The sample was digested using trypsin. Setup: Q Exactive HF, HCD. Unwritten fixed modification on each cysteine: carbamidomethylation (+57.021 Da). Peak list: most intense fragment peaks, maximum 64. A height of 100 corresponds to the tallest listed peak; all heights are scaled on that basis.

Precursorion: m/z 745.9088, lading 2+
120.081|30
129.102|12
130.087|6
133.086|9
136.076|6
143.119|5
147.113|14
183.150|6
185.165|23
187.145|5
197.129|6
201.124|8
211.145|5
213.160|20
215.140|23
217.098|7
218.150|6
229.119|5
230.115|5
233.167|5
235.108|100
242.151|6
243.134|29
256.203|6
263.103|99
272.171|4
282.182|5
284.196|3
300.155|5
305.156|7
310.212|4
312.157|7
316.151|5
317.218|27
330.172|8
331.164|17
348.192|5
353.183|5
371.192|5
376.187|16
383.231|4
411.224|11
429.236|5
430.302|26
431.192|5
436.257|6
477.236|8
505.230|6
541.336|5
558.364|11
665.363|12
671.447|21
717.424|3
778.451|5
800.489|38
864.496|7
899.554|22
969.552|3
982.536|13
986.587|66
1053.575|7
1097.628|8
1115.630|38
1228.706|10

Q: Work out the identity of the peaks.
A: y1 +K at 147.113; y3 +GL at 317.218; y4 +I at 430.302; y5 +Q at 558.364; y6 +L at 671.447; y7 +E at 800.489; y8 +V at 899.554; y9 +S at 986.587; y10 +E at 1115.630; y11 +L at 1228.706; b2 +N[Deamidated]F at 263.103; b3 +L at 376.187; b4 +E at 505.230; y1-H2O at 129.102; y1-NH3 at 130.087; y5-NH3 at 541.336; y9-NH3 at 969.552; y10-H2O at 1097.628; a2 at 235.108; a3 at 348.192; a4 at 477.236; internal VE-CO at 201.124; internal LE-CO at 215.140; internal VE at 229.119; internal LQ at 242.151; internal LE at 243.134; internal IGL at 284.196; internal ESV at 316.151; internal ELQ-H2O at 353.183; internal ELQ at 371.192; internal LESV at 429.236; imm. F at 120.081

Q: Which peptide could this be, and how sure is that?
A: N[Deamidated]FLESVELQIGLK
Match confidence: confident

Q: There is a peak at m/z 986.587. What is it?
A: The ion at m/z 986.587 is y9, corresponding to the last 9 residues (SVELQIGLK), charge 1+.

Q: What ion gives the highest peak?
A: What appears at m/z 235.108 is a2, namely the first 2 residues (NF), charge 1+, minus CO.

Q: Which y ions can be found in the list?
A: y1, y3, y4, y5, y6, y7, y8, y9, y10 and y11.